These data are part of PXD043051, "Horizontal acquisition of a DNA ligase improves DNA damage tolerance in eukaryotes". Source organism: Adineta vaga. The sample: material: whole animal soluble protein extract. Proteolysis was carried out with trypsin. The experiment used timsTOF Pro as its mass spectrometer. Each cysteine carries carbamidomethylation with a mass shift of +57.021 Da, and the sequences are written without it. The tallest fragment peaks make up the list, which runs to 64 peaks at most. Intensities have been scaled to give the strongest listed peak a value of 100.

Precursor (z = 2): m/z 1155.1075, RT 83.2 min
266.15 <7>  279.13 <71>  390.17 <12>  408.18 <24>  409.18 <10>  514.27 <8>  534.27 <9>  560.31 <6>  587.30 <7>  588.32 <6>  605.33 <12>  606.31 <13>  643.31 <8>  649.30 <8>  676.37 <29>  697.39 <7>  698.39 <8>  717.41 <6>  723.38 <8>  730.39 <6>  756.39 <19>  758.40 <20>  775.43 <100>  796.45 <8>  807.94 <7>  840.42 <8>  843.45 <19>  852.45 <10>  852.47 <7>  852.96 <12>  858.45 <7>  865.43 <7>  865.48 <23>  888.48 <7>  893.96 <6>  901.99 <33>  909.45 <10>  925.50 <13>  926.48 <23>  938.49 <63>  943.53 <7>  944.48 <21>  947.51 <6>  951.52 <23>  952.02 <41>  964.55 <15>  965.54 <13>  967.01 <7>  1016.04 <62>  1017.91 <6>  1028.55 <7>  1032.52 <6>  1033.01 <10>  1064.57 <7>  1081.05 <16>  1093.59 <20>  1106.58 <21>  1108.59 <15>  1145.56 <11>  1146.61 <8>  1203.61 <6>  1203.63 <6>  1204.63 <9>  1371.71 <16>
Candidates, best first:
#1 SKLEFAVYPAPQISTAVVEPY: 0.99
Molecular formula: C109H165N23O32
Mass error: +0.6 ppm
Explained intensity: 60%
Cleavages seen: 12 of 20
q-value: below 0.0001
Neutral mass: 2308.200 Da
Order taken from the database: S1-F5, P9-A10, Q12-I13, S14-A16
Annotation: int. PAP (266.15) | y2 (279.13) | y3-H2O (390.17) | y3 (408.18) | b5 (605.33) | y5 (606.31) | b6 (676.37) | b7-NH3 (758.40) | b7 (775.43) | b16-H2O++ (843.45) | b16++ (852.45) | b16++ isotope (852.96) | y8 (865.43) | b17++ (901.99) | b8 (938.49) | b18++ (951.52) | b18++ isotope (952.02) | b19++ (1016.04) | b20++ (1064.57) | b10 (1106.58) | b11 (1203.63) | b11 isotope (1204.63) | y13 (1371.71)